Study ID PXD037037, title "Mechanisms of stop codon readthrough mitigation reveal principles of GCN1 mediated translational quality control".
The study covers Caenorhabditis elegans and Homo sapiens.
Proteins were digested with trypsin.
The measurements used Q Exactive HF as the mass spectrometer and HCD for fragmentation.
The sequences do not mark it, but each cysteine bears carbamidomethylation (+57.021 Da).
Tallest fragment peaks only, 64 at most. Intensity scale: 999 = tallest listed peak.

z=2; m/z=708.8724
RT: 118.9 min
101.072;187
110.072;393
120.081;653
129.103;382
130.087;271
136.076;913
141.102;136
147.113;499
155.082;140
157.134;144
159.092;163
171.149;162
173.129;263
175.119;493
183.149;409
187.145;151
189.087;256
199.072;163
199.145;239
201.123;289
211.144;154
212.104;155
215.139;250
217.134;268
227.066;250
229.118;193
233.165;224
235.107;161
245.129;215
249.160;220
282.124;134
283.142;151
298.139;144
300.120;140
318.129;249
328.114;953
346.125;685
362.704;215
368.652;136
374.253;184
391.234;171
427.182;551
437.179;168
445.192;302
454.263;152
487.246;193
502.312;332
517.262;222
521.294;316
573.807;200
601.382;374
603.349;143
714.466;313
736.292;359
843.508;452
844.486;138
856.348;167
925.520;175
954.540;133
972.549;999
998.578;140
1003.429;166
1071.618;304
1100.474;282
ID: [Acetyl]-SDTVEELVQRAK
Confidence: very high, 99%
Not ruled out: none
Elemental formula: C59H101N17O23
Monoisotopic mass: 1415.7256 Da
Backbone bonds with an ion: 8 of 11
Organism: Caenorhabditis elegans
Fragment assignments:
immonium Q 101.072
y1-H2O 129.103
y1-NH3 130.087
y1 147.113
y2-NH3 201.123
b2-H2O 227.066
a3 318.129
b3-H2O 328.114
b3 346.125
y3 374.253
b4-H2O 427.182
b4 445.192
y4 502.312
y5 601.382
y6 714.466
y7 843.508
y8-H2O 954.540
y8 972.549
y9 1071.618